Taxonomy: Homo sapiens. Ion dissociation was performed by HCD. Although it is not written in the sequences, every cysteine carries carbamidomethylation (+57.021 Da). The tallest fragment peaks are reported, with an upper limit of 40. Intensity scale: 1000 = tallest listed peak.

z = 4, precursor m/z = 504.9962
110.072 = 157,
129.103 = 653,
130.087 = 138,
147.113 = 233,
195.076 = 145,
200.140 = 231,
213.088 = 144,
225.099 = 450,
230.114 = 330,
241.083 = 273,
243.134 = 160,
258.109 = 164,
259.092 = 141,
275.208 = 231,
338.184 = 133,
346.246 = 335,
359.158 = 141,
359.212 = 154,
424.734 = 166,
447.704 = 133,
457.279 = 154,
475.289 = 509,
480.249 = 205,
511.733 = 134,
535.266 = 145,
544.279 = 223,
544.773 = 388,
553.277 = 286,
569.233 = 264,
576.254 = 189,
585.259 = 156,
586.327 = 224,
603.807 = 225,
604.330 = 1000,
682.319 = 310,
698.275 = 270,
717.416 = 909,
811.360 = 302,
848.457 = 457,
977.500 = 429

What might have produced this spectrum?
ISHSQEETQEMLEEAKK
Est. probability: 0.99

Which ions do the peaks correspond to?
y5	604.330
y6	717.416
y1-H2O	129.103
y4	475.289
y7	848.457
int. SH	225.099
y8	977.500
y9-NH3(2+)	544.773
y3	346.246
int. TQ	230.114
b6	682.319
b7	811.360
b5	553.277
int. EE-H2O	241.083
y1	147.113
int. AK	200.140
y2	275.208
y10(2+)	603.807
y5-H2O	586.327
y9-H2O(2+)	544.279
y8-H2O(2+)	480.249
b10-H2O(2+)	576.254
y7(2+)	424.734
int. QE	258.109
int. LE	243.134
immonium H	110.072
b10(2+)	585.259
y6(2+)	359.212
y4-H2O	457.279
b5-H2O	535.266
int. ETQ	359.158
int. EE	259.092
y1-NH3	130.087
b9-H2O(2+)	511.733
b8-H2O(2+)	447.704
b3	338.184